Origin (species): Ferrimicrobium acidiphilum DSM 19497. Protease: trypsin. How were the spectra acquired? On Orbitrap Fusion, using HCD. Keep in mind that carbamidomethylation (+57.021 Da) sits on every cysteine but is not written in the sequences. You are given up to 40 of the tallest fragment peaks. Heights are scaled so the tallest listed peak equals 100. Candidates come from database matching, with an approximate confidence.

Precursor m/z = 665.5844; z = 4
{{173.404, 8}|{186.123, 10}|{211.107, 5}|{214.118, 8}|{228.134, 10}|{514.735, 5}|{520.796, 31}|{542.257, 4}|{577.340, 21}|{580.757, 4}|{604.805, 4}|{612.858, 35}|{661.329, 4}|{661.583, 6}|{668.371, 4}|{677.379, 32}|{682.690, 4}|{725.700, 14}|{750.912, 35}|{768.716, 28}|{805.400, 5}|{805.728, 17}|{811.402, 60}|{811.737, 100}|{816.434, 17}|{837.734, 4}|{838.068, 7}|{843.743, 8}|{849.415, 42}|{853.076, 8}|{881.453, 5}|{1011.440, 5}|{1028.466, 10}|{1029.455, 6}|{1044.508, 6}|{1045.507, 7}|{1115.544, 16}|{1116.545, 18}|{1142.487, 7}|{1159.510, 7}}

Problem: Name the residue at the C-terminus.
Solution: Arginine (R).

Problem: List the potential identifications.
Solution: LNQEEREEMFEALGIERPALER, probability 99%

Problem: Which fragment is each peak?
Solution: [(520.80, "y9^2"), (577.34, "y10^2"), (612.86, "y11^2"), (677.38, "y12^2"), (750.91, "y13^2"), (816.43, "y14^2"), (682.69, "y17^3"), (725.70, "y18^3"), (768.72, "y19^3"), (811.40, "y20^3"), (849.42, "y21^3"), (228.13, "b2"), (1028.47, "b8"), (514.74, "b8^2"), (1159.51, "b9"), (668.37, "y12-H2O^2"), (211.11, "b2-NH3"), (1011.44, "b8-NH3"), (1142.49, "b9-NH3"), (661.33, "prec-NH3^4"), (661.58, "prec-NH3^4 isotope"), (811.74, "y20^3 isotope")]

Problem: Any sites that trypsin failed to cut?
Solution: Uncut after R6; total 1.